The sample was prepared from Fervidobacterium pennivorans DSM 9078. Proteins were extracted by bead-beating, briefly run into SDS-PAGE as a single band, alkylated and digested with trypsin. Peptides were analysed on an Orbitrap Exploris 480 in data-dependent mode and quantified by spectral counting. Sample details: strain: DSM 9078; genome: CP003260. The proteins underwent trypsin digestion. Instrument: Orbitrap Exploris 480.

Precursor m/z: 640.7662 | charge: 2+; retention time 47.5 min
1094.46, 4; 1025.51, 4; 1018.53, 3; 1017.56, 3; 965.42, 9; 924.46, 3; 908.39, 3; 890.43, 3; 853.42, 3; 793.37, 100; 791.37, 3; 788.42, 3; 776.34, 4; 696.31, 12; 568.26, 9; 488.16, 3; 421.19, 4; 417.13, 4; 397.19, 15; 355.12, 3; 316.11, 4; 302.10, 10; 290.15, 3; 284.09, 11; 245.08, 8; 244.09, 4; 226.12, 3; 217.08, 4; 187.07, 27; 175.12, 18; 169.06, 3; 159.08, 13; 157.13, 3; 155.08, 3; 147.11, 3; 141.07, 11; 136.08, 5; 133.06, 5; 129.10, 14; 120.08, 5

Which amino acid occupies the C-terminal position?
R (arginine).

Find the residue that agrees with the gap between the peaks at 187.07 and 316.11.
Measured gap 129.04 versus residue mass 129.04: a match to glutamate (E).

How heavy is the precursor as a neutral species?
1279.518 Da, i.e. (m/z − 1.00728) × 2.

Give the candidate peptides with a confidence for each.
1. ADEGDPGAFMDR	0.99

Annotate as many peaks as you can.
* 793.37 = y7+
* 187.07 = b2+
* 175.12 = y1+
* 397.19 = y7++
* 159.08 = a2+
* 696.31 = y6+
* 284.09 = internal DEG-H2O
* 302.10 = internal DEG
* 568.26 = y4+
* 965.42 = y9+
* 245.08 = internal DE
* 120.08 = immonium F
* 421.19 = y3+
* 316.11 = b3+
* 776.34 = y7-NH3+
* 417.13 = internal DEGD
* 217.08 = internal DE-CO
* 1094.46 = y10+
* 226.12 = internal PGA
* 908.39 = y8+
* 169.06 = b2-H2O+
* 155.08 = internal PG
* 488.16 = b5+
* 355.12 = b4-H2O+
* 290.15 = y2+

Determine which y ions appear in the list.
y1, y2, y3, y4, y6, y7, y8, y9 and y10.

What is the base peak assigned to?
It is y7+ at m/z 793.37: the last 7 residues (PGAFMDR), charge 1+.

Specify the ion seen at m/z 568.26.
The peak at m/z 568.26 is assigned to y4+, which represents the last 4 residues (FMDR), charge 1+.